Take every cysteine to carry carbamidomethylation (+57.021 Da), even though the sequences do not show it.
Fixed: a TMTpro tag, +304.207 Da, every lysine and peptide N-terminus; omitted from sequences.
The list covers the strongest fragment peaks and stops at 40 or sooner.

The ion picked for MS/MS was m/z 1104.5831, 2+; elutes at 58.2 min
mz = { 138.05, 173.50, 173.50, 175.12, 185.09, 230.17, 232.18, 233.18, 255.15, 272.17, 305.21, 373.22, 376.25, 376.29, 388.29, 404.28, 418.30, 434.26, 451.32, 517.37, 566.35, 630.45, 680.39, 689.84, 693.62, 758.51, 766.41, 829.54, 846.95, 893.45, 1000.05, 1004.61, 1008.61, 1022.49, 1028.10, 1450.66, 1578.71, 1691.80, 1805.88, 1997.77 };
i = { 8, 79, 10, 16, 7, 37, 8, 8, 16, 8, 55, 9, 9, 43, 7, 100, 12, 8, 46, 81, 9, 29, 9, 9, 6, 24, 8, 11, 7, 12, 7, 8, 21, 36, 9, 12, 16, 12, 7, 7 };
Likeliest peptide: VLIQANQDENFGTTTPR
Confidence: 99%
Other contenders: none
PTMs: only the fixed ones
Calculated monoisotopic mass: 2207.1507 Da
Precursor error: +0.4 ppm
Explained intensity: 58%
Cleavages seen: 10 of 16
Protein: Nuclear pore complex protein Nup107 (Nup107, P52590)
Protein's organism: Rattus norvegicus
Precursor neutral mass: 2207.152 Da
Stretches of unproven order: N6-D8, N10-T14
Explained peaks: {"y1": 175.12, "y2-NH3": 255.15, "y2": 272.17, "whole tag": 305.21, "y3": 373.22, "a1": 376.29, "b1": 404.28, "b2": 517.37, "b3": 630.45, "b4": 758.51, "b5": 829.54, "y8": 893.45, "y9": 1022.49, "y13": 1450.66, "y14": 1578.71, "y15": 1691.80}

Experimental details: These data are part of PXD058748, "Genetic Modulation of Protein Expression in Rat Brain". Taxonomy: Rattus norvegicus. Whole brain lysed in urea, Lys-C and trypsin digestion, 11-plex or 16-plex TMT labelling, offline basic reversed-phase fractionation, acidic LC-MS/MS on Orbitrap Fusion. Experimental condition: material: whole brain. The protease used was trypsin. Spectra were acquired by HCD fragmentation; the instrument was Orbitrap Fusion.